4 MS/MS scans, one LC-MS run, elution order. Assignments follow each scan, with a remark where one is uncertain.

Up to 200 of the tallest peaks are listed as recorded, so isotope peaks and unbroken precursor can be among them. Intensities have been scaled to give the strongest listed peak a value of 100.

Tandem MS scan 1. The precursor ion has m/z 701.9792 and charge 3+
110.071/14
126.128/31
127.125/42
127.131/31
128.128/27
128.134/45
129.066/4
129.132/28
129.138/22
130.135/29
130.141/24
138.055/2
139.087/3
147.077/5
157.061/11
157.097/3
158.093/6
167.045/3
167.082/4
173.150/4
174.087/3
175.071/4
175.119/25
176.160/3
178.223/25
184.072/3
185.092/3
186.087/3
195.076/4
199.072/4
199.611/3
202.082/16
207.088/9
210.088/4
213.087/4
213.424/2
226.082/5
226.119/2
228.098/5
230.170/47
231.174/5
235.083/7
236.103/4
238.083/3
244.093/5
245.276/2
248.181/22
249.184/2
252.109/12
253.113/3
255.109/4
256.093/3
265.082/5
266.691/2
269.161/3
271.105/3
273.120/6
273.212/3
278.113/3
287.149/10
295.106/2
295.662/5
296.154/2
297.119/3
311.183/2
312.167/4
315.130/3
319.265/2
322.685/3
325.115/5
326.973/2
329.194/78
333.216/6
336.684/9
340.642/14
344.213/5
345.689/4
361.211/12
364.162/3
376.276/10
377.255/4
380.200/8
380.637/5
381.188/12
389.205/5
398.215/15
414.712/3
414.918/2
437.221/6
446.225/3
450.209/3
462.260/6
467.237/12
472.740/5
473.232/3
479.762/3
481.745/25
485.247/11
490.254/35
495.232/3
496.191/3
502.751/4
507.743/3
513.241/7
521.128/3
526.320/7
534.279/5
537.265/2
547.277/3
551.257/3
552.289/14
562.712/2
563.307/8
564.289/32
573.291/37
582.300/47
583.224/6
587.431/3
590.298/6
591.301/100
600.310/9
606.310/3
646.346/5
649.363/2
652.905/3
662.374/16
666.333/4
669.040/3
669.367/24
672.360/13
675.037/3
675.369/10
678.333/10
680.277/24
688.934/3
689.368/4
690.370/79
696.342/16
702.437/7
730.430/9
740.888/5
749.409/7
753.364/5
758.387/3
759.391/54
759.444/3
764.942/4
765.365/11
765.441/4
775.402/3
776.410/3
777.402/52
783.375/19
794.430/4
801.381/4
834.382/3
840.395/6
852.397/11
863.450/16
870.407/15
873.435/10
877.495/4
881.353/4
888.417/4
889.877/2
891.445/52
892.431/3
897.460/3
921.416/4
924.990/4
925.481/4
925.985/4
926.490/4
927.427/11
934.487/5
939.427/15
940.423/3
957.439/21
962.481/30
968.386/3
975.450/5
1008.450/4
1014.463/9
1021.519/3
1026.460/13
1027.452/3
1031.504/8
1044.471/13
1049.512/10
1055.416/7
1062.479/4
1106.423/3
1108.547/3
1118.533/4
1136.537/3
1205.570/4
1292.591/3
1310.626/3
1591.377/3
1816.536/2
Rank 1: [+229.1629]-METVSNASSSSNPSS[+79.9663]PGR (0.98)
Precursor mass error: +0.7 ppm
Explained intensity: 64%
Bonds covered: 15 of 17
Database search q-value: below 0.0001
Source protein: Sister chromatid cohesion protein PDS5 homolog B (Pds5b, Q4VA53)
Location: 1152-1169
Order taken from the database: S11-N12, P16-G17
Peak labels:
591.30  b3
690.37  b4
329.19  y3
759.39  b5-H2O
891.45  b6
777.40  b5
230.17  tag ion
582.30  y6-H3PO4
128.13  reporter ion
127.13  reporter ion
573.29  b3-H2O
490.25  b2
126.13  reporter ion
127.13  reporter ion
962.48  b7
130.14  reporter ion
129.13  reporter ion
128.13  reporter ion
175.12  y1
130.14  reporter ion
680.28  y6
129.14  reporter ion
957.44  y10-H3PO4
783.38  y8-H3PO4
863.45  a6
202.08  internal SN
662.37  a4
696.34  y7-H3PO4
398.22  y4-H3PO4
870.41  y9-H3PO4
340.64  y6²⁺
672.36  b4-H2O
1044.47  y11-H3PO4
361.21  b1
157.06  internal SS-H2O
485.25  y5-H3PO4
873.44  b6-H2O
1049.51  b8
1031.50  b8-H2O
563.31  a3
1055.42  y10
749.41  a5
462.26  a2
273.12  internal SNA
583.22  y5
333.22  a1
158.09  y1-NH3
147.08  internal SS-CO
231.17  tag ion isotope
934.49  a7
167.08  internal PS-H2O
175.07  internal SS
312.17  y3-NH3
881.35  y8
255.11  internal SNA-H2O
1205.57  b10-H2O
1118.53  b9-H2O
157.10  internal PS-CO
1021.52  a8
1292.59  b11-H2O
968.39  y9
496.19  y4
185.09  internal PS
1136.54  b9
174.09  internal SN-CO
184.07  internal SN-H2O
1108.55  a9
199.61  y4-H3PO4²⁺
186.09  internal NA
311.18  y3-H2O

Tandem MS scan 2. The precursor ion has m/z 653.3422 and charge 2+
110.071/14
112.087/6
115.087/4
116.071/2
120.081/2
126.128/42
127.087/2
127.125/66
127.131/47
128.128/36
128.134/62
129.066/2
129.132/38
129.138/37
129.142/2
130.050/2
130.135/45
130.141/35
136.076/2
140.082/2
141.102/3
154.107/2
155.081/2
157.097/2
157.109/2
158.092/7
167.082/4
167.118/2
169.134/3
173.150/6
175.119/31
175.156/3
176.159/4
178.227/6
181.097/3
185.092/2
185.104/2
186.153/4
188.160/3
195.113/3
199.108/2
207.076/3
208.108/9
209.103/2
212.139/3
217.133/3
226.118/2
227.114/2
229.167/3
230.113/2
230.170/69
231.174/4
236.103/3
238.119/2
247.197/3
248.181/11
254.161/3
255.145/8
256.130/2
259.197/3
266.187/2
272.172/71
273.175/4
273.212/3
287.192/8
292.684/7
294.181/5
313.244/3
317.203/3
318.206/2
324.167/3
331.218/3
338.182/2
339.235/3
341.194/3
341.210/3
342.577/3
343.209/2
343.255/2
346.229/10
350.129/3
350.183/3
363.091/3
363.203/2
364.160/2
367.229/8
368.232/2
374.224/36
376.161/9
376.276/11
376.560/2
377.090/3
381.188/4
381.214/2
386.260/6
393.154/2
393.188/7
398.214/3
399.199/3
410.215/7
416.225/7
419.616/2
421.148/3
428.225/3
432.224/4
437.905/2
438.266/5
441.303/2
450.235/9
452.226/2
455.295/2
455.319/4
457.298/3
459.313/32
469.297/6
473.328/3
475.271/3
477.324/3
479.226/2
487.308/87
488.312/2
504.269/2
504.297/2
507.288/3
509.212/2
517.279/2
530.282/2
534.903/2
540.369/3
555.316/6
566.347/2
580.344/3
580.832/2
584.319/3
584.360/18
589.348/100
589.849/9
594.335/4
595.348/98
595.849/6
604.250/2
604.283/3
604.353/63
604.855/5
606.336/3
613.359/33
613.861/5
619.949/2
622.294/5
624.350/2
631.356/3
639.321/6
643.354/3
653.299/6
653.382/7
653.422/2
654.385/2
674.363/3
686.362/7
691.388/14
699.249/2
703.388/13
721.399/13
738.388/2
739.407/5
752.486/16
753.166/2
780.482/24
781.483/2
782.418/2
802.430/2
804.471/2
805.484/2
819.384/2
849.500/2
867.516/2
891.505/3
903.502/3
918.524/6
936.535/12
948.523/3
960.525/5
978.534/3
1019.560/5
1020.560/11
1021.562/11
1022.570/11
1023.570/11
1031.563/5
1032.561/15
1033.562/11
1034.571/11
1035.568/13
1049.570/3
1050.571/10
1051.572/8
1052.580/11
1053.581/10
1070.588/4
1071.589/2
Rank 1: [+229.1629]-GSLPPVSS[+79.9663]PR (0.98)
Precursor mass error: +0.5 ppm
Explained intensity: 53%
Bonds covered: 8 of 9
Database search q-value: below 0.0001
Source protein: Multiple PDZ domain protein (Mpdz, Q8VBX6)
Location: 224-233
Order taken from the database: P5-V6
Peak labels:
487.31  b3
272.17  y2
230.17  tag ion
127.13  reporter ion
604.35  precursor-H3PO4²⁺
128.13  reporter ion
127.13  reporter ion
130.14  reporter ion
126.13  reporter ion
129.13  reporter ion
129.14  reporter ion
374.22  b2
128.13  reporter ion
130.14  reporter ion
459.31  a3
175.12  y1
780.48  b6
584.36  b4
752.49  a6
721.40  y7-H3PO4
936.54  b8-H3PO4
346.23  a2
287.19  b1
255.15  y2-NH3
158.09  y1-NH3
469.30  b3-H2O
112.09  imm(R-NH3)
604.86  precursor-H3PO4²⁺ isotope
294.18  internal PPV
231.17  tag ion isotope
273.18  y2 isotope
259.20  a1
254.16  y2-H2O
341.19  y3-H3PO4
428.23  y4-H3PO4
381.21  internal PPVS
781.48  b6 isotope
157.11  y1-H2O
488.31  b3 isotope
849.50  b7-H2O
867.52  b7
624.35  y6-H3PO4
129.14  reporter ion
566.35  b4-H2O

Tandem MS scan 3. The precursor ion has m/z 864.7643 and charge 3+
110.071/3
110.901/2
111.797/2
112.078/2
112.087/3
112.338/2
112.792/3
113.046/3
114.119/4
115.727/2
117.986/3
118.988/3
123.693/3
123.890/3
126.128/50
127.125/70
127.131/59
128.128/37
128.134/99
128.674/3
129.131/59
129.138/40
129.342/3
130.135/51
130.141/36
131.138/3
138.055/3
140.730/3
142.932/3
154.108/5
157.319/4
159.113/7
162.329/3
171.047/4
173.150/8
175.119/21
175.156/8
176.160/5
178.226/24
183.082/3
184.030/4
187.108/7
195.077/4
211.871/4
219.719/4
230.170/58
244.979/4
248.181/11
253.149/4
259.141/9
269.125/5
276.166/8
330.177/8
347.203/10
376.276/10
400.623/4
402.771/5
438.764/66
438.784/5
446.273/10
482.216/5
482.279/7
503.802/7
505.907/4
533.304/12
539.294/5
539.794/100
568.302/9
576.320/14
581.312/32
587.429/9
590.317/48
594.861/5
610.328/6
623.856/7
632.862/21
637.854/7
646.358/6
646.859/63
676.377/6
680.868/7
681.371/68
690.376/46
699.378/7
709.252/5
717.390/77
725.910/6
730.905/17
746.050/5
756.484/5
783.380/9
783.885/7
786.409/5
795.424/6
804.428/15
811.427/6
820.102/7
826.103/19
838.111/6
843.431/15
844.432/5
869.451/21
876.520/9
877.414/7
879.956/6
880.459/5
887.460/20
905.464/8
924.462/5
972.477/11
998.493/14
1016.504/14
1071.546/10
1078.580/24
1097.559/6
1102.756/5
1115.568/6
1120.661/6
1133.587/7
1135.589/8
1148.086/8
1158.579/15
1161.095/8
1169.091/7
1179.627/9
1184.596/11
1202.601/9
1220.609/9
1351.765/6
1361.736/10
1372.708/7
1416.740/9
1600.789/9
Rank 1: [+229.1629]-SK[+229.1629]SDSDTLS[+79.9663]VETSPSSVATR (0.75); alternatively [+229.1629]-SK[+229.1629]SDSDTLSVETS[+79.9663]PSSVATR (0.20)
The doubt is over which residue is modified.
Source protein: DNA (cytosine-5)-methyltransferase 1 (Dnmt1, P13864)
Location: 138-157
Peak labels (first sequence):
539.79  b6²⁺
128.13  reporter ion
717.39  y7
127.13  reporter ion
681.37  b9-H3PO4²⁺
438.76  b4²⁺
646.86  b8²⁺
129.13  reporter ion
127.13  reporter ion
230.17  tag ion
130.14  reporter ion
126.13  reporter ion
590.32  b7²⁺
129.14  reporter ion
128.13  reporter ion
130.14  reporter ion
581.31  b7-H2O²⁺
1078.58  b6
175.12  y1
887.46  y9-H2O
730.91  b10-H3PO4²⁺
804.43  y8
1016.50  y10-H2O
533.30  y5
446.27  y4
1361.74  b9-H3PO4
347.20  y3
876.52  b4
1202.60  y12-H3PO4
1179.63  b7
1416.74  y14-H3PO4
259.14  y2-NH3
905.46  y9
276.17  y2
330.18  y3-NH3
637.85  b8-H2O²⁺
699.38  y7-H2O
159.11  internal SV-CO
482.28  b5²⁺
187.11  internal SV
1133.59  y11
1115.57  y11-H2O
795.42  b11-H3PO4²⁺
786.41  y8-H2O
131.14  reporter ion
112.09  imm(R-NH3)

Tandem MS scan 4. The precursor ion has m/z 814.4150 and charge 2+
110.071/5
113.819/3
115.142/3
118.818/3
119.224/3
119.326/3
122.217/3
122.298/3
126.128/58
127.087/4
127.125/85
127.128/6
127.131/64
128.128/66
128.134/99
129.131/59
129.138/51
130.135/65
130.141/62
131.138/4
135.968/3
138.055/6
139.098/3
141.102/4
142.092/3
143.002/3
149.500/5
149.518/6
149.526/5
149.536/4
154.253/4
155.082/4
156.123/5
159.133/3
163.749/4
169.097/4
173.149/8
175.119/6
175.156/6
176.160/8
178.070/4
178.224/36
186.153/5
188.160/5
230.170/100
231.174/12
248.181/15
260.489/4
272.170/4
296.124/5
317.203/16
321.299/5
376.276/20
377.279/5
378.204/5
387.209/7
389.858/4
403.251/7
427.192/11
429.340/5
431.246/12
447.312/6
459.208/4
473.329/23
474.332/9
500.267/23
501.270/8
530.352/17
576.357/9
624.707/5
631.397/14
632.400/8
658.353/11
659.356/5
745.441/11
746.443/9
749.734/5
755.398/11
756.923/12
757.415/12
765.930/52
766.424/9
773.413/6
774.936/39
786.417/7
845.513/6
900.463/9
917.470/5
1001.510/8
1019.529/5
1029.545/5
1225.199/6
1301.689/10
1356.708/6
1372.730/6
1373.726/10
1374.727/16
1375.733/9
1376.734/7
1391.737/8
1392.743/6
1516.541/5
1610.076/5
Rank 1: [+229.1629]-SNS[+79.9663]WVNTGPK[+229.1629] (0.99)
Precursor mass error: -1.1 ppm
Explained intensity: 62%
Bonds covered: 7 of 9
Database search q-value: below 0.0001
Source protein: Dedicator of cytokinesis protein 7 (Dock7, Q8R1A4)
Location: 927-936
Order taken from the database: S3-V5
Peak labels:
230.17  tag ion
128.13  reporter ion
127.13  reporter ion
128.13  reporter ion
130.14  reporter ion
127.13  reporter ion
130.14  reporter ion
129.13  reporter ion
126.13  reporter ion
129.14  reporter ion
473.33  y2
500.27  b3-H3PO4
376.28  y1
530.35  y3
317.20  b1
631.40  y4
231.17  tag ion isotope
431.25  b2
745.44  y5
746.44  y5 isotope
474.33  y2 isotope
501.27  b3-H3PO4 isotope
632.40  y4 isotope
403.25  a2
127.13  reporter ion
377.28  y1 isotope
131.14  reporter ion

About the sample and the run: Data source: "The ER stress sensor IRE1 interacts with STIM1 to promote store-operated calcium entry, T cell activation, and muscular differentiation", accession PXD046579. This sample is of Mus musculus origin. Phosphoproteomic comparison of IRE1 knockout mouse embryonic fibroblasts with knockout cells re-expressing HA-tagged IRE1, grown in 25 mM glucose medium. Biological replicates of both genotypes were TMT-labelled, pooled and analysed in a single multiplexed run after phosphopeptide enrichment. Conditions of this sample: strain: mouse embryonic fibroblasts; material: cells; medium: 25 mM glucose medium; extract: Fe-NTA phosphopeptide enrichment; mixed genotypes: IRE1 knockout and IRE1 knockout with IRE1-HA re-expression. The digestion used trypsin. Which instrument and fragmentation? Orbitrap Fusion Lumos and HCD.